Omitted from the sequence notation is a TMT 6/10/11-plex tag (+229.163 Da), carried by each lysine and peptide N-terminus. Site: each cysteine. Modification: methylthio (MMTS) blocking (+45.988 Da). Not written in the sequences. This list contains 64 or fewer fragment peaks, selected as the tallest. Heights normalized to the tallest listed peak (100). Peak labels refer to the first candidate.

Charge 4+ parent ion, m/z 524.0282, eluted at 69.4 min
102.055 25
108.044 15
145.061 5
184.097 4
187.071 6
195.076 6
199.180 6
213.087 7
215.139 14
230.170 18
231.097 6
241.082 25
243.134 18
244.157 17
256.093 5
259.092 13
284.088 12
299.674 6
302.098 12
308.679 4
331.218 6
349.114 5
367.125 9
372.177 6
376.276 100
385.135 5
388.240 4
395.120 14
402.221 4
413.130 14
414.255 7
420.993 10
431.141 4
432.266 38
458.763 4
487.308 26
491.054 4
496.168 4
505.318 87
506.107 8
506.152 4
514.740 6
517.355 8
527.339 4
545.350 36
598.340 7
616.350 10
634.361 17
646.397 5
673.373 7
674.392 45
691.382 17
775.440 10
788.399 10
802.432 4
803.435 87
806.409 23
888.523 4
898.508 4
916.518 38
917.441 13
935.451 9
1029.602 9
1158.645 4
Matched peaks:
m/z 102.055: Imm-E
m/z 187.071: internal GE
m/z 215.139: internal TL
m/z 230.170: intact tag
m/z 231.097: internal EE-CO
m/z 241.082: internal EE-H2O
m/z 243.134: internal LE
m/z 244.157: y2-H2O^2
m/z 259.092: internal EE
m/z 284.088: internal EDG-H2O
m/z 302.098: internal EDG
m/z 308.679: y3-H2O^2
m/z 331.218: b1
m/z 372.177: internal LEE
m/z 376.276: y1
m/z 414.255: b2-H2O
m/z 431.141: internal EEDG
m/z 432.266: b2
m/z 487.308: y2-H2O
m/z 505.318: y2
m/z 517.355: a3
m/z 527.339: b3-H2O
m/z 545.350: b3
m/z 616.350: y3-H2O
m/z 634.361: y3
m/z 646.397: a4
m/z 673.373: y4-H2O
m/z 674.392: b4
m/z 691.382: y4
m/z 775.440: a5
m/z 788.399: y5-H2O
m/z 803.435: b5
m/z 806.409: y5
m/z 888.523: a6
m/z 898.508: b6-H2O
m/z 916.518: b6
m/z 917.441: y6-H2O
m/z 935.451: y6
m/z 1029.602: b7
m/z 1158.645: b8
Rank 1: TTLEELLEEDGEEK, very strong
Modified residues: only the fixed ones
Molecular formula: C84[13C]8H151N17[15N]2O35
Calculated mass: 2092.0829 Da
Precursor mass error: +0.4 ppm
Share of listed intensity explained: 83%
Backbone bonds with an ion: 13 of 13
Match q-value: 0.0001
Protein match: Titin (Ttn, A2ASS6)
Organism: Mus musculus
Neutral mass: 2092.084 Da
Order not shown by the fragments: none

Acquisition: Sample species: Mus musculus. The sample: strain: C57BL/6J; material: quadriceps muscle; extract: TiO2 phosphopeptide enrichment (acetyl-lysine flow-through); sex: male; mixed groups: young, aged, aged + Corylin, pooled reference. Proteolytic enzyme: trypsin. Mass spectrometer used: Orbitrap Fusion Lumos.